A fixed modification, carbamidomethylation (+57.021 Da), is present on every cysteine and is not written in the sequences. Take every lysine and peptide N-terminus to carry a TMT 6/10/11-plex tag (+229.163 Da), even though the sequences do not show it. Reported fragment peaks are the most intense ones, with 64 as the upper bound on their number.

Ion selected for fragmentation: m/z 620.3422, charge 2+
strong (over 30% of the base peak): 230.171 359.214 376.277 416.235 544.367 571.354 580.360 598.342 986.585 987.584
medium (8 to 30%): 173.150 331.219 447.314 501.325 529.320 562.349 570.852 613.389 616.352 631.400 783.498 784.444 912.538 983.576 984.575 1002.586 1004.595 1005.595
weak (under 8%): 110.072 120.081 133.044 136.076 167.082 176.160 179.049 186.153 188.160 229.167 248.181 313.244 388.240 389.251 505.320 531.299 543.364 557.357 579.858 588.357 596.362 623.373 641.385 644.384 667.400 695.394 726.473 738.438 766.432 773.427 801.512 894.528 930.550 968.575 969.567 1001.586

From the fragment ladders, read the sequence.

The precursor appears at m/z 620.3422 with charge 2+; its neutral mass is 1238.670 Da.

Take water plus a proton (19.018) as the start and read the y series from the C-terminus:
y1 376.277: +357.259 = K(+229.16)
y2 447.314: +71.037 = A
y3 544.367: +97.053 = P
Taking the last y ion from MH+ leaves 695.31 = residues left unassigned

b ladder (N-terminus first), start = proton (1.007):
b1 359.214: +358.207 = E with the terminal +229.16
b2 416.235: +57.021 = G
b3 529.320: +113.085 = L/I

The complement of y 544.367 lies 167.00 from b 529.320: S(+79.97)

Matched to EGLS(ph)PAK, 1238.668 Da calc. These steps cannot tell L from I.

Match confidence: confident, 99%
Peak annotations: y1+ = 376.277 | y2+ = 447.314 | y3+ = 544.367 | b1+ = 359.214 | b2+ = 416.235 | b3+ = 529.320 | y4-H3PO4+ = 613.389 | y5-H3PO4+ = 726.473 | y6-H3PO4+ = 783.498 | b4-H3PO4+ = 598.342 | b5-H3PO4+ = 695.394 | b6-H3PO4+ = 766.432 | a1+ = 331.219 | a2+ = 388.240 | a3+ = 501.325 | p-H3PO4++ = 571.354 | whole tag = 230.171